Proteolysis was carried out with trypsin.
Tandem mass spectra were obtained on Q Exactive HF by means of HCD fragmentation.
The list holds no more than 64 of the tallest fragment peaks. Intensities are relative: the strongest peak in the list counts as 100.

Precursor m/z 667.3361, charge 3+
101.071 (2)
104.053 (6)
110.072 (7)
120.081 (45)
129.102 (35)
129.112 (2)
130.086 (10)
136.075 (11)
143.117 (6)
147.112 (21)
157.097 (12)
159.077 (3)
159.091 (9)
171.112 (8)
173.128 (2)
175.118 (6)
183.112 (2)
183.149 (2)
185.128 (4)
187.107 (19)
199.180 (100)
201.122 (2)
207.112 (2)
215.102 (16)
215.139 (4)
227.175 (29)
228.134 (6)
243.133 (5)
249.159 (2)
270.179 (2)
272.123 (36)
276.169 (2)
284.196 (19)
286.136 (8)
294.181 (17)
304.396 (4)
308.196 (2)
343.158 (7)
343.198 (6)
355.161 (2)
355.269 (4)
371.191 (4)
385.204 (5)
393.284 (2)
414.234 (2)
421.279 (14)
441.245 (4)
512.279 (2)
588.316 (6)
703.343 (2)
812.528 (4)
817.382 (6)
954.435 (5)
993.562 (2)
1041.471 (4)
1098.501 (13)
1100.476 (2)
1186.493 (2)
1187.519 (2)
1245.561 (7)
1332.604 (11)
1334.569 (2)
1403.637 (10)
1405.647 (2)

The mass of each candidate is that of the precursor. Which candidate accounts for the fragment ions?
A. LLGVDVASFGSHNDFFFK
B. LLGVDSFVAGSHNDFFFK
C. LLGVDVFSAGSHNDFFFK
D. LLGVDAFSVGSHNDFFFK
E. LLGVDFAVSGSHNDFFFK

Candidate A. Matched b and y ions by option: 14 for A, 11 for B, 12 for C, 11 for D and 11 for E.

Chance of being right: 0.99
Marked peaks:
110.072 → immonium H
120.081 → immonium F
129.102 → y1-H2O
130.086 → y1-NH3
143.117 → internal LG-CO
147.112 → y1
157.097 → internal GV
159.077 → internal AS
171.112 → internal LG
187.107 → internal VD-CO
199.180 → a2
215.102 → internal VD
227.175 → b2
270.179 → internal LGV
272.123 → internal GVD
276.169 → y2-H2O
284.196 → b3
286.136 → internal DVA
294.181 → y2
371.191 → internal GVDV
385.204 → internal LGVD
441.245 → y3
588.316 → y4
703.343 → y5
817.382 → y6
954.435 → y7
1041.471 → y8
1098.501 → y9
1245.561 → y10
1332.604 → y11
1403.637 → y12